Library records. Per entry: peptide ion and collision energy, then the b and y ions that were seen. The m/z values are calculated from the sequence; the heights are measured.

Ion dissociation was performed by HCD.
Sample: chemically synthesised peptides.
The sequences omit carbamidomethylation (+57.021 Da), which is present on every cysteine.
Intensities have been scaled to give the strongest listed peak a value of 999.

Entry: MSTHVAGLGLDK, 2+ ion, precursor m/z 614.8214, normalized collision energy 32
147.113, 270 = y1
219.080, 71 = b2
262.140, 439 = y2
320.127, 9 = b3
375.224, 83 = y3
427.713, 5 = b9 2+
432.245, 233 = y4
455.261, 621 = y9 2+
457.186, 395 = b4
505.785, 281 = y10 2+
541.769, 5 = b11 2+
545.329, 70 = y5
549.301, 241 = y11 2+
556.255, 344 = b5
602.351, 326 = y6
627.292, 138 = b6
673.388, 999 = y7
684.313, 89 = b7
772.456, 663 = y8
797.397, 91 = b8
854.419, 163 = b9
909.515, 204 = y9
967.503, 51 = b10
1010.563, 81 = y10
1082.530, 68 = b11
1097.595, 72 = y11

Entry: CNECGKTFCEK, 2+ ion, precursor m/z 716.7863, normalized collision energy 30
147.113, 484 = y1
275.081, 624 = b2
276.155, 226 = y2
404.123, 797 = b3
436.186, 675 = y3
583.254, 510 = y4
636.771, 452 = y10 2+
684.302, 877 = y5
869.419, 560 = y7
1029.449, 999 = y8
1158.492, 533 = y9

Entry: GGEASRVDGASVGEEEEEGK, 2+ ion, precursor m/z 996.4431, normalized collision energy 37
115.050, 34 = b2
147.113, 225 = y1
204.134, 999 = y2
244.093, 119 = b3
315.130, 53 = b4
333.177, 383 = y3
462.219, 306 = y4
558.263, 233 = b6
591.262, 263 = y5
657.331, 66 = b7
720.305, 170 = y6
765.837, 36 = b16 2+
772.358, 924 = b8
829.380, 121 = b9
849.347, 38 = y7
874.900, 58 = y17 2+
900.417, 276 = b10
906.369, 205 = y8
987.449, 519 = b11
1005.437, 99 = y9
1086.517, 330 = b12
1092.469, 97 = y10
1143.539, 232 = b13
1220.528, 101 = y12
1272.582, 340 = b14
1335.555, 39 = y13
1401.624, 218 = b15
1530.667, 186 = b16
1659.709, 130 = b17
1788.752, 70 = b18
1845.773, 32 = b19

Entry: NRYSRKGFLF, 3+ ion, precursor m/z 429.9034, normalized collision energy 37
166.086, 999 = y1
271.151, 134 = b2
279.170, 64 = y2
339.178, 125 = b5 2+
403.225, 113 = b6 2+
431.736, 382 = b7 2+
434.215, 27 = b3
483.260, 334 = y4
505.270, 630 = b8 2+
521.247, 50 = b4
561.812, 139 = b9 2+
677.348, 128 = b5
862.464, 28 = b7
1009.533, 33 = b8

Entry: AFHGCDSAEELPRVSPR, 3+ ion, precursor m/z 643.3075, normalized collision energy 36
175.119, 58 = y1
219.113, 12 = b2
272.172, 35 = y2
356.172, 130 = b3
356.217, 32 = y6 2+
359.204, 35 = y3
412.759, 164 = y7 2+
413.193, 22 = b4
458.272, 35 = y4
477.280, 117 = y8 2+
541.801, 18 = y9 2+
573.224, 7 = b5
577.320, 23 = y10 2+
620.836, 346 = y11 2+
678.349, 122 = y12 2+
688.251, 15 = b6
711.426, 26 = y6
735.825, 4 = b13 2+
758.365, 210 = y13 2+
775.283, 6 = b7
786.875, 999 = y14 2+
824.510, 11 = y7
846.320, 5 = b8
855.405, 102 = y15 2+
953.553, 6 = y8
975.362, 11 = b9
1082.595, 5 = y9
1104.405, 13 = b10
1240.664, 6 = y11

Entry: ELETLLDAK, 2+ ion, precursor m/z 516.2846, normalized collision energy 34
147.113, 236 = y1
218.150, 999 = y2
243.134, 257 = b2
333.177, 779 = y3
372.177, 14 = b3
446.261, 950 = y4
559.345, 581 = y5
660.393, 920 = y6
789.435, 694 = y7
902.519, 56 = y8

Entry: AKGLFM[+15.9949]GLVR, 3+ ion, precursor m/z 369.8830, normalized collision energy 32
175.119, 348 = y1
194.139, 5 = y3 2+
200.139, 63 = b2
222.650, 139 = y4 2+
257.161, 165 = b3
274.187, 381 = y2
296.168, 13 = y5 2+
332.678, 4 = b6 2+
361.189, 31 = b7 2+
369.702, 11 = y6 2+
370.245, 98 = b4
387.271, 132 = y3
444.293, 999 = y4
517.313, 149 = b5
518.802, 6 = y9 2+
591.328, 73 = y5
721.370, 10 = b7
738.397, 14 = y6
908.502, 6 = y8

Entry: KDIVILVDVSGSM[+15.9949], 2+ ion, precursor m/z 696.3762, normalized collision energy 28
166.053, 999 = y1
244.129, 98 = b2
253.085, 501 = y2
310.107, 433 = y3
357.213, 155 = b3
397.139, 846 = y4
456.282, 336 = b4
496.207, 147 = y5
569.366, 762 = b5
611.234, 523 = y6
682.450, 388 = b6
710.303, 223 = y7
781.518, 754 = b7
823.387, 331 = y8
896.545, 175 = b8
936.471, 107 = y9
995.614, 270 = b9
1035.539, 26 = y10
1082.646, 144 = b10
1139.667, 71 = b11
1226.699, 119 = b12

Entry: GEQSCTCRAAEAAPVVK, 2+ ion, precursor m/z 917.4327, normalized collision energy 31
147.113, 249 = y1
187.071, 44 = b2
246.181, 406 = y2
442.302, 670 = y4
513.340, 100 = y5
584.377, 90 = y6
625.748, 170 = b11 2+
661.267, 234 = b12 2+
696.785, 184 = b13 2+
745.312, 215 = b14 2+
794.846, 52 = b15 2+
824.401, 61 = y15 2+
979.372, 33 = b8
1050.409, 50 = b9
1121.446, 67 = b10
1250.489, 169 = b11
1272.673, 42 = y12
1321.526, 195 = b12
1392.563, 999 = b13
1519.736, 32 = y14
1588.684, 200 = b15
1687.753, 96 = b16

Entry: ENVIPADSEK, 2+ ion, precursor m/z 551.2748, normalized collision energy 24
147.113, 47 = y1
244.093, 123 = b2
323.656, 25 = y6 2+
343.161, 235 = b3
456.245, 67 = b4
549.251, 17 = y5
646.304, 999 = y6
759.388, 202 = y7
826.394, 162 = b8
858.457, 98 = y8
972.500, 13 = y9

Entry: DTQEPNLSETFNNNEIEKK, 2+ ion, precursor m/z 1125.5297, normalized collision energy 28
275.208, 100 = y2
345.140, 69 = b3
404.250, 65 = y3
474.183, 209 = b4
517.334, 22 = y4
685.279, 22 = b6
798.363, 138 = b7
874.463, 29 = y7
885.395, 24 = b8
888.942, 999 = y15 2+
953.463, 163 = y16 2+
988.506, 77 = y8
1017.492, 69 = y17 2+
1068.016, 278 = y18 2+
1135.574, 28 = y9
1236.622, 119 = y10
1365.664, 76 = y11
1452.697, 138 = y12
1776.876, 73 = y15

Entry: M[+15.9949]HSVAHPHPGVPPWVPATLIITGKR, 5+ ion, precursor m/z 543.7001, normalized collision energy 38
175.119, 373 = y1
227.104, 53 = b6 3+
285.102, 132 = b2
287.687, 45 = y5 2+
357.229, 101 = y10 3+
360.235, 94 = y3
372.134, 44 = b3
389.522, 93 = b11 3+
451.295, 59 = y8 2+
452.278, 54 = y12 3+
457.208, 156 = b8 2+
461.283, 273 = y4
534.246, 241 = b10 2+
535.340, 346 = y10 2+
542.239, 57 = b5
574.367, 480 = y5
583.780, 999 = b11 2+
632.306, 94 = b12 2+
679.298, 103 = b6
687.451, 363 = y6
800.535, 172 = y7
901.583, 283 = y8
913.410, 117 = b8
972.620, 112 = y9
1069.673, 109 = y10
1166.552, 92 = b11